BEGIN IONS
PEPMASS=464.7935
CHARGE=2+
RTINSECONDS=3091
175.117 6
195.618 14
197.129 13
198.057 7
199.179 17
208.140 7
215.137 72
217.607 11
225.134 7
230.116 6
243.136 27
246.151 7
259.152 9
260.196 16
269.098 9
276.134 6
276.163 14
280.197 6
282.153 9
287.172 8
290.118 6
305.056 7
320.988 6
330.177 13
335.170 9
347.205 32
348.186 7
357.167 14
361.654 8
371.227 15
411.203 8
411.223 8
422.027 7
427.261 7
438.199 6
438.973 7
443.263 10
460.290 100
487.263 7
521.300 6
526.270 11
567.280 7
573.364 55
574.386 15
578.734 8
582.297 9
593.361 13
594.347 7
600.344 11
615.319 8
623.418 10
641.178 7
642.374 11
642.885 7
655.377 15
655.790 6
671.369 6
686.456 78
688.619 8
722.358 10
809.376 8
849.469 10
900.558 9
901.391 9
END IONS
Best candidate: EIIILATR
Probability: 99%
PTMs: none; Chemical formula: C42H77N11O12; Error: -3.1 ppm; Bonds covered: 6 of 7; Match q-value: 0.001; Observed mass: 927.572 Da; Peptide ends: one end was not made by the enzyme
Matched peaks:
ion	m/z
y1	175.117
a2	215.137
b2	243.136
y2	276.163
y3-NH3	330.177
y3	347.205
y4-NH3	443.263
y4	460.290
y5	573.364
y6	686.456

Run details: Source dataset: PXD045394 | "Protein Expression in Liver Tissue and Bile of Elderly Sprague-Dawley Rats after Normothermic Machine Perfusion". organism=Rattus norvegicus. Sample conditions: strain: Sprague-Dawley; material: liver tissue. The digest was prepared with trypsin. Mass spectrometer: impact II.